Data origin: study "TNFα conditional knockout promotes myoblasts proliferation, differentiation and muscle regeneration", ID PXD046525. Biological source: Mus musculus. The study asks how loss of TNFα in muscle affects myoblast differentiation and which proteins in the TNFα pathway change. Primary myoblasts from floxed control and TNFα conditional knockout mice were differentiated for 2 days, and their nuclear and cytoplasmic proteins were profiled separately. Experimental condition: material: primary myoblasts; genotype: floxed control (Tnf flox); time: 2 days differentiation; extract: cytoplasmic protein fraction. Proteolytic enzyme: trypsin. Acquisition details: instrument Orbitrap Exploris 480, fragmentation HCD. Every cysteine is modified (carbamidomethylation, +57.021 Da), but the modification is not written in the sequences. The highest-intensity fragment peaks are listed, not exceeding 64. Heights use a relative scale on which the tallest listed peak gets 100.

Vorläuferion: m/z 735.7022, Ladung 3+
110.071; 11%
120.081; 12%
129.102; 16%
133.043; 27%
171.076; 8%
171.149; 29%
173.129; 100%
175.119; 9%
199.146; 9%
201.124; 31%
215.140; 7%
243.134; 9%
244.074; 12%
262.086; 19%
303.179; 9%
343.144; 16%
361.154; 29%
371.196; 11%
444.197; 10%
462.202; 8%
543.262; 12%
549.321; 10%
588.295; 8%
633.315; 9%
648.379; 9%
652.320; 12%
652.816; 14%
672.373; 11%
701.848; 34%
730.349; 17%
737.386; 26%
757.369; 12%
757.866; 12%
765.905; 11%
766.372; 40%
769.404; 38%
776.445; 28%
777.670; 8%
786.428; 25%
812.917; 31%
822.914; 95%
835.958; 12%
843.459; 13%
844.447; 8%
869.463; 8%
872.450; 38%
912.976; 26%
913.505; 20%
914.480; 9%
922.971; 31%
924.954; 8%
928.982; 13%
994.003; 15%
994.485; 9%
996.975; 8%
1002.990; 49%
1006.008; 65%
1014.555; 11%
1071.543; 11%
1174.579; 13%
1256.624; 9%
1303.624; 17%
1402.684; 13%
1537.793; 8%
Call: TVCTVLEVECTHGAVFVAGR - secure, 99%
Modified residues: only the fixed ones; Calculated mass: 2204.0718 Da; Error: +5.9 ppm; Intensity explained: 63%; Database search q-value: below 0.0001; Neutral mass: 2204.085 Da
Fragment ions: 173.129 [a2], 822.914 [y15^2], 1002.990 [y18^2], 766.372 [y14^2], 872.450 [y16^2], 701.848 [y13^2], 201.124 [b2], 922.971 [y17^2], 361.154 [b3], 776.445 [y8], 133.043 [C(cam) immonium], 913.505 [y9], 262.086 [internal CT], 1303.624 [y12], 343.144 [b3-H2O], 652.816 [y12^2 13C], 1174.579 [y11], 1402.684 [y13], 757.866 [y14-NH3^2], 244.074 [internal CT-H2O], 120.081 [F immonium], 757.369 [y14-H2O^2], 543.262 [b5-H2O], 652.320 [y12^2], 1014.555 [y10], 110.071 [H immonium], 549.321 [y5], 444.197 [b4-H2O], 648.379 [y6], 243.134 [internal LE], 175.119 [y1], 994.485 [y18-NH3^2], 303.179 [y3], 462.202 [b4], 215.140 [internal LE-CO]